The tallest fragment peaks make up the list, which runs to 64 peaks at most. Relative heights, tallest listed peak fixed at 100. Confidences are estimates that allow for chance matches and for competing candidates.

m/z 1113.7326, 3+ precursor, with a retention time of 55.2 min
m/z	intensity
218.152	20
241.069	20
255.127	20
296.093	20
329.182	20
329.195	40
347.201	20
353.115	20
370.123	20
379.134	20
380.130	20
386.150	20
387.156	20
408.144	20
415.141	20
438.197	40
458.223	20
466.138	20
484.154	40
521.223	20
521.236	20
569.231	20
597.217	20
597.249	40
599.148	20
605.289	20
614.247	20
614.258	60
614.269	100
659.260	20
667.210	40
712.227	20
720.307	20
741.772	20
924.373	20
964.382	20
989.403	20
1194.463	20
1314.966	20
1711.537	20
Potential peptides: {"MGT(ph)NDLPETTDDEEGDDDDDDDEDEEEAK": "90%"}
Formula: C124H184N31O73PS
Matched intensity: 25%
Backbone bonds with an ion: 7 of 28
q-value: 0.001
Neutral mass: 3338.176 Da
Order not fixed by the main ion series: M1-D5, P7-E14, G15-D21, D22-E23, A28-K29
Ion assignments: [(218.15, "y2"), (605.29, "y5"), (720.31, "y6"), (964.38, "y8"), (1711.54, "y15"), (599.15, "b5"), (712.23, "b6"), (329.18, "y3-H2O"), (458.22, "y4-H2O"), (386.15, "b4-H3PO4"), (614.26, "b6-H3PO4")]

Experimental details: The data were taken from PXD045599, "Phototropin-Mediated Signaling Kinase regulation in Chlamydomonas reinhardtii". Source species: Chlamydomonas reinhardtii. Phosphoproteomics of Chlamydomonas reinhardtii wild type and phototropin mutant cells to find kinases in the phototropin signaling pathway. Cells were dark acclimated and then exposed to blue light. Proteins were digested with trypsin. The measurements were made on TripleTOF 5600.